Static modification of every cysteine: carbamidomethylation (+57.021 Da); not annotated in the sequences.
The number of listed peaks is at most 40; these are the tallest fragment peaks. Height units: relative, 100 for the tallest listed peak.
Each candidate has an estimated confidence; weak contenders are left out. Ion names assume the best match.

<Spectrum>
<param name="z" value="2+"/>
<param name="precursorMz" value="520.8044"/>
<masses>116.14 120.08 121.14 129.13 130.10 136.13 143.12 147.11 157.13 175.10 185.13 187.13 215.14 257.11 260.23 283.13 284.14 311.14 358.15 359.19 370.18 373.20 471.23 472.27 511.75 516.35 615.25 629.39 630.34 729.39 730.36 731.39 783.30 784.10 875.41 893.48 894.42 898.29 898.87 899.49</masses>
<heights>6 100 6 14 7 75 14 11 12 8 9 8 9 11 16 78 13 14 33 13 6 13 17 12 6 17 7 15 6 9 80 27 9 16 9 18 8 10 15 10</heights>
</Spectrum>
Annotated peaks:
147.11	y1
260.23	y2
373.20	y3
516.35	y4
629.39	y5
730.36	y6
893.48	y7
311.14	b2
129.13	y1-H2O
875.41	y7-H2O
283.13	a2
511.75	parent-H2O++
136.13	imm Y
630.34	y5 M+1
731.39	y6 M+1
First choice: FYTIE(+14.02)ILK (0.90)
Chemical formula: C52H81N9O13
Bond coverage: 7 of 7
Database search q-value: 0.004
Protein: Prolactin-inducible protein (PIP, P12273)
Location: 137-144
Order not shown by the fragments: none

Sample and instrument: The sample is from Homo sapiens. Conditions of this sample: material: cervical cytology cells (ThinPrep liquid-based sample); method: Orbitrap Fusion Lumos, DDA. Digest: trypsin. Low-resolution MS/MS; allow 0.5 m/z on fragment masses.